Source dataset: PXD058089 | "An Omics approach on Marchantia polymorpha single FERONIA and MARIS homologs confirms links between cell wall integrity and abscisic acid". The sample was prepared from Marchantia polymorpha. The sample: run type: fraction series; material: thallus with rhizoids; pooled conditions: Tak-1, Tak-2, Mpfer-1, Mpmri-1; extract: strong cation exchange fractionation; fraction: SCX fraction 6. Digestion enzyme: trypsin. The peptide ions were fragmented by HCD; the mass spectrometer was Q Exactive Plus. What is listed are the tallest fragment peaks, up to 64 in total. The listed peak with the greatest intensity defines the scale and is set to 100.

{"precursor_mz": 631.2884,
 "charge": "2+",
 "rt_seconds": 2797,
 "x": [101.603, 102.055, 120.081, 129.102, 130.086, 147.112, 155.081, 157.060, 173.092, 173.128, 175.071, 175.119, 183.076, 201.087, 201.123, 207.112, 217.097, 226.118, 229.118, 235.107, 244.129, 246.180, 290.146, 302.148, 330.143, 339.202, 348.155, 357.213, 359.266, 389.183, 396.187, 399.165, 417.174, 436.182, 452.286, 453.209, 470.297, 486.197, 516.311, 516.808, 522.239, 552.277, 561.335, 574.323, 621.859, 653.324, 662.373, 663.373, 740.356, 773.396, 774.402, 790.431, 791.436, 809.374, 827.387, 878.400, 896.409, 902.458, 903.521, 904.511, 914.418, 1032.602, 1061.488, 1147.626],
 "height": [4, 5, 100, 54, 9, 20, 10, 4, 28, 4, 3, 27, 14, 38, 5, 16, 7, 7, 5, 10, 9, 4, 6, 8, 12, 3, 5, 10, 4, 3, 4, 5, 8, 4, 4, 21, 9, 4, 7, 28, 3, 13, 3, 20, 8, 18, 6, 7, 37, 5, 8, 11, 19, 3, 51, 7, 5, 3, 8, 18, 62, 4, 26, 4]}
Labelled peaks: 175.119 is y1; 290.146 is y2; 453.209 is y3; 552.277 is y4; 653.324 is y5; 740.356 is y6; 827.387 is y7; 914.418 is y8; 1061.488 is y9; 201.087 is b2; 348.155 is b3; 809.374 is b8; 436.182 is y3-NH3; 896.409 is y8-H2O; 522.239 is y9-H2O++; 183.076 is b2-H2O; 330.143 is b3-H2O; 417.174 is b4-H2O; 102.055 is a1; 173.092 is a2; 157.060 is int SS-H2O; 173.128 is int TV-CO; 175.071 is int SS; 201.123 is int TV; 207.112 is int FS-CO; 217.097 is int FS-H2O; 235.107 is int FS; 120.081 is imm. F
Sequences that fit:
1) EAFSSSTVYDR [secure, 99%]
Formula: C54H80N14O21
Monoisotopic mass: 1260.5622 Da
Explained intensity: 61%
Bonds covered: 9 of 10
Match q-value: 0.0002
Source protein: Carboxypeptidase Q (Mp_1g21900, A0AAF6ASW2)
Measured neutral mass: 1260.562 Da
Stretches of unproven order: E1-A2
Apparently also in the isolation window: IDKIQTSDLVK (2+, m/z 630.36): 147.112 is y1; 229.118 is b2; 246.180 is y2; 357.213 is b3; 359.266 is y3; 470.297 is b4; 662.373 is y6; 790.431 is y7